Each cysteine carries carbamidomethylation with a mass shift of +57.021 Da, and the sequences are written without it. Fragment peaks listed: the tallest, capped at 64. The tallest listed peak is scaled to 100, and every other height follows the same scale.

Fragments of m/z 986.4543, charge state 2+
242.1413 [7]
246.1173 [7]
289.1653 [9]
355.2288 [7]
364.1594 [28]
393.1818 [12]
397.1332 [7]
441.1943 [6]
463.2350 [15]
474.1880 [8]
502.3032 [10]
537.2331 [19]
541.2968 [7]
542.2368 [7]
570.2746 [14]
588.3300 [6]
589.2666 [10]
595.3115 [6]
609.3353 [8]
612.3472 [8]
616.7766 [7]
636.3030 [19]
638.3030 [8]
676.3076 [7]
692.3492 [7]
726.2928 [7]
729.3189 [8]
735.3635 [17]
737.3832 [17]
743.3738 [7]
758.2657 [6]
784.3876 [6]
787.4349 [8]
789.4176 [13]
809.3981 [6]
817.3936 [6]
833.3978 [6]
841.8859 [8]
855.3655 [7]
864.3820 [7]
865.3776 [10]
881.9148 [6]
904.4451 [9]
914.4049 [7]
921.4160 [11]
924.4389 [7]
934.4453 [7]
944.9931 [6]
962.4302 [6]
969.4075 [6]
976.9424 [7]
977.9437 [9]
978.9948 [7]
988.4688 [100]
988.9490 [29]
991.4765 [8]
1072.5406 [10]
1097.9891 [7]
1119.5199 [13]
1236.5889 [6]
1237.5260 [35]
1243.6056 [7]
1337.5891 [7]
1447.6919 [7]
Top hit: LMYEVVDNSSNWAVCGK
Probability: 90%
Elemental formula: C85H130N22O28S2
Monoisotopic mass: 1970.8866 Da
Precursor mass error: +3.8 ppm
Share of listed intensity explained: 24%
Bonds covered: 7 of 16
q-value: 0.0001
Species: Homo sapiens
Identified fragments: y3 (364.1594) | y4 (463.2350) | b4 (537.2331) | b5 (636.3030) | b6 (735.3635) | y15-H2O++ (855.3655) | y15++ (864.3820) | y8 (921.4160) | parent-NH3++ (977.9437) | y11 (1237.5260)

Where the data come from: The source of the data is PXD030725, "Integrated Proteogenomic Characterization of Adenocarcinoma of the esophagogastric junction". The sample comes from Homo sapiens. Conditions of this sample: material: esophagogastric junction tissue. Enzyme: trypsin. Note that the instrument was autoflex.